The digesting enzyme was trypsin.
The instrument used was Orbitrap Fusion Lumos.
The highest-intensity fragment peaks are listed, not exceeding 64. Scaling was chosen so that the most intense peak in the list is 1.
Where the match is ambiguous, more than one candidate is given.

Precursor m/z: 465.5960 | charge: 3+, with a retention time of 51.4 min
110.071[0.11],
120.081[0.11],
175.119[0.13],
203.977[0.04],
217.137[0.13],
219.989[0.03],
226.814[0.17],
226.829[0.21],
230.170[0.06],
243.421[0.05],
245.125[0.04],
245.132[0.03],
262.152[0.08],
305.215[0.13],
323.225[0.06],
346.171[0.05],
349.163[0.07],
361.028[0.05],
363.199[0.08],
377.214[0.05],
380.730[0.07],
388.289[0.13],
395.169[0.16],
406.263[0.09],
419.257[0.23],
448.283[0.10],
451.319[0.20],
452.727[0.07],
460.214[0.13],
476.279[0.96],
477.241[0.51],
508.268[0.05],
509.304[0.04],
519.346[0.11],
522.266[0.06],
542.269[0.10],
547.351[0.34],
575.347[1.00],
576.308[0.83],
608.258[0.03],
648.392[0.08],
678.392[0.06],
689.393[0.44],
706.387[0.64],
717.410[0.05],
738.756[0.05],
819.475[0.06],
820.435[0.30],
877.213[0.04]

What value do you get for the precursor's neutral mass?
M = (m/z − 1.00728) × 3 = 1393.766 Da.

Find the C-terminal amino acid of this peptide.
It is arginine (R).

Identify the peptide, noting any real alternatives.
1. (tmtpro)-NGVMIVNTSR (99%)

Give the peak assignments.
* 175.119 = y1
* 262.152 = y2
* 363.199 = y3
* 477.241 = y4
* 576.308 = y5
* 689.393 = y6
* 820.435 = y7
* 419.257 = b1
* 476.279 = b2
* 575.347 = b3
* 706.387 = b4
* 819.475 = b5
* 245.125 = y2-17
* 346.171 = y3-17
* 460.214 = y4-17
* 448.283 = a2
* 547.351 = a3
* 678.392 = a4
* 217.137 = MI-28 internal
* 245.132 = MI internal
* 305.215 = cleaved tag

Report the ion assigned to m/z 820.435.
It is y7 at m/z 820.435: the last 7 residues (MIVNTSR), charge 1+.

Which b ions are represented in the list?
b1, b2, b3, b4 and b5.

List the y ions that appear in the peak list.
y1, y2, y3, y4, y5, y6 and y7.